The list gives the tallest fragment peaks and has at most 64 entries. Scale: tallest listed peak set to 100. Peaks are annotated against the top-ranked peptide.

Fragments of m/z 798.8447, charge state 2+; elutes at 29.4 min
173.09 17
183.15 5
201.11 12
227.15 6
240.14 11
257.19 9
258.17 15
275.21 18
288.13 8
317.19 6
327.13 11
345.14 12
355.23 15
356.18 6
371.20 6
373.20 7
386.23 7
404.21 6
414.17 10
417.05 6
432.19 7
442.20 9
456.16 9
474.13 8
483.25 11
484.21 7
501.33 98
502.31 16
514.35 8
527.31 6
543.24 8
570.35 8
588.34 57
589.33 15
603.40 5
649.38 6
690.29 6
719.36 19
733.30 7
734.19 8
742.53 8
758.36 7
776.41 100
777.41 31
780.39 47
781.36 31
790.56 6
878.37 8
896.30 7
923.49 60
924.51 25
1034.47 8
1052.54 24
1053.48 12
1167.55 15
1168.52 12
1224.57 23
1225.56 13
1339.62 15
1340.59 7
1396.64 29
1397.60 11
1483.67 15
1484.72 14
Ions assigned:
- 275.21: y2 +QK
- 404.21: y3 +E
- 501.33: y4 +P
- 588.34: y5 +S
- 719.36: y6 +M
- 776.41: y7 +G
- 923.49: y8 +F
- 1052.54: y9 +E
- 1167.55: y10 +D
- 1224.57: y11 +G
- 1339.62: y12 +N(deam)
- 1396.64: y13 +G
- 1483.67: y14 +S
- 742.53: y14++
- 201.11: b2 +LS
- 258.17: b3 +G
- 373.20: b4 +N(deam)
- 878.37: b9
- 257.19: y2-H2O
- 386.23: y3-H2O
- 483.25: y4-H2O
- 570.35: y5-H2O
- 758.36: y7-H2O
- 1034.47: y9-H2O
- 733.30: y14-H2O++
- 183.15: b2-H2O
- 240.14: b3-H2O
- 355.23: b4-H2O
- 527.31: b6-H2O
- 173.09: a2
- 345.14: a4
- 502.31: y4 isotope
- 589.33: y5 isotope
- 777.41: y7 isotope
- 924.51: y8 isotope
- 1053.48: y9 isotope
- 1168.52: y10 isotope
- 1225.56: y11 isotope
- 1340.59: y12 isotope
- 1397.60: y13 isotope
- 1484.72: y14 isotope
Candidate peptides:
* LSGN(deam)GDEFGMSPEQK - firm, 98%
Modifications: deamidation on N4 | Mass error: -1.6 ppm | Cleavages seen: 13 of 14 | Measured neutral mass: 1595.675 Da | Stretches of unproven order: Q14-K15

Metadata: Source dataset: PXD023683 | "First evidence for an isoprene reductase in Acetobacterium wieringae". Experimental condition: organism: enrichment culture (Acetobacterium wieringae and Comamonas sp.); material: cells; medium: H2/bicarbonate minimal medium; treatment: no isoprene; time: 10 days. The proteins had been digested by trypsin. For these measurements the instrument was Orbitrap Fusion Lumos and fragmentation was done by HCD. MS2 resolution: low (0.5 m/z tolerance).